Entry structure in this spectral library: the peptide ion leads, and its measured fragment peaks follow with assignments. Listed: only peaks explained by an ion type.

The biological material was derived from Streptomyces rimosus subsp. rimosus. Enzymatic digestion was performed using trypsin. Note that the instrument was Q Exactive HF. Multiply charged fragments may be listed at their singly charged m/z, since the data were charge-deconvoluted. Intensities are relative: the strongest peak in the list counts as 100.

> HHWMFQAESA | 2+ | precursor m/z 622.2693
(90.056, 18)[y1] (101.072, 39)[Q immonium]
(102.056, 33)[E immonium] (110.072, 42)[H immonium]
(120.081, 46)[F immonium] (159.077, 14)[y2-H2O]
(159.092, 12)[W immonium] (172.108, 7)[internal-QA-CO]
(173.093, 8)[internal-AE-CO] (177.088, 84)[y2]
(199.072, 15)[internal-ES-H2O] (200.103, 16)[internal-QA]
(201.088, 21)[internal-AE] (217.082, 7)[internal-ES]
(275.127, 82)[b2] (288.119, 14)[y3-H2O]
(324.147, 8)[internal-HW] (443.195, 20)[b3-H2O]
(461.206, 29)[b3] (564.252, 12)[a4]
(592.246, 52)[b4] (711.318, 22)[a5]
(739.314, 64)[b5] (839.377, 29)[a6]
(867.374, 100)[b6] (910.417, 8)[a7]
(938.410, 53)[b7] (1067.452, 9)[b8]
Estimated confidence: 99%

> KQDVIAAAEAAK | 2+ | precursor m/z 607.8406
(84.082, 100)[K-NH3 immonium] (86.097, 24)[L/I immonium]
(101.071, 8)[Q immonium] (101.108, 12)[a1]
(102.056, 7)[E immonium] (129.103, 90)[y1-H2O]
(130.087, 11)[y1-NH3] (147.113, 25)[y1]
(218.150, 19)[y2] (239.151, 13)[b2-H2O]
(240.134, 13)[b2-NH3] (257.161, 8)[b2]
(272.124, 7)[internal-AAE] (289.187, 17)[y3]
(328.191, 7)[b6++] (343.161, 15)[internal-QDV]
(372.189, 10)[b3] (418.232, 8)[y4]
(471.261, 6)[b4] (489.267, 13)[y5]
(560.305, 14)[y6] (631.342, 29)[y7]
(726.416, 10)[b7] (744.427, 29)[y8]
(843.490, 13)[y9] (958.521, 36)[y10]
(1069.552, 12)[y11-NH3] (1086.582, 22)[y11]
Estimated confidence: 99%